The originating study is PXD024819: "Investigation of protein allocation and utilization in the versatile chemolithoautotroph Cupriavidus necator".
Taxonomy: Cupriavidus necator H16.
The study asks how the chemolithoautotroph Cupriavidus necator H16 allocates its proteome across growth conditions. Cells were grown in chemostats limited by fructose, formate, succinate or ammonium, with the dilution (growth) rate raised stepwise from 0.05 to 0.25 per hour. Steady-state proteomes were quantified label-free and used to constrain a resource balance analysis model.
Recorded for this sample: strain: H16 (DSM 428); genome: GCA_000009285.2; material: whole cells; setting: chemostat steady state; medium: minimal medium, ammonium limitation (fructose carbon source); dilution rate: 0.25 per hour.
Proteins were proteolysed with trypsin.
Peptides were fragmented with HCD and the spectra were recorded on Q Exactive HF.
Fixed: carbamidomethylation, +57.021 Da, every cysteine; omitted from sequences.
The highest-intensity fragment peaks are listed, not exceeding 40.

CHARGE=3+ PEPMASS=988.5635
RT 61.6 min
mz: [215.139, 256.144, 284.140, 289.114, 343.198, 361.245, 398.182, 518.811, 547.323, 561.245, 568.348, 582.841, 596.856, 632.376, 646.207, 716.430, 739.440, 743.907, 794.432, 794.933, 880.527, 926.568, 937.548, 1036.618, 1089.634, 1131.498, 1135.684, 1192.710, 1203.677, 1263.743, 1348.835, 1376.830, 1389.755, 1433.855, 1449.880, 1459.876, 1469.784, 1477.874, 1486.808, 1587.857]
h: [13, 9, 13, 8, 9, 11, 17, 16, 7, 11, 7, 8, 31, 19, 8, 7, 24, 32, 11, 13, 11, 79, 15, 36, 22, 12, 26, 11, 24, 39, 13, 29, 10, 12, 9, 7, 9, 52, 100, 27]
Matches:
1. SLVVREPVGVVGAITPWNYPLNQITLK	0.99
Mods: none
Mass error: +1.4 ppm
Cleavages seen: 14 of 26
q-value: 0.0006
Neutral mass: 2962.669 Da
Termini: one end was not made by the enzyme
Order not shown by the fragments: S1-V8, P20-L21, N22-I24, T25-K27
Annotation:
1486.808: y12+
926.568: y8+
1477.874: b15+
1263.743: b13+
1036.618: b10+
743.907: y12++
596.856: b12++
1376.830: b14+
1587.857: y13+
1135.684: b11+
1203.677: y10+
739.440: b15++
1089.634: y9+
632.376: b13++
398.182: internal-PWN
518.811: b10++
937.548: b9+
284.140: internal-PW
215.139: internal-IT
1348.835: a14+
794.933: y13++ 13C
1192.710: b12+
361.245: y3+
561.245: internal-PWNY
794.432: y13++
880.527: b8+
1389.755: y11+
1449.880: a15+
343.198: internal-QIT
1469.784: y12-NH3+
256.144: internal-PW-CO
1459.876: b15-H2O+
568.348: b11++
716.430: y6+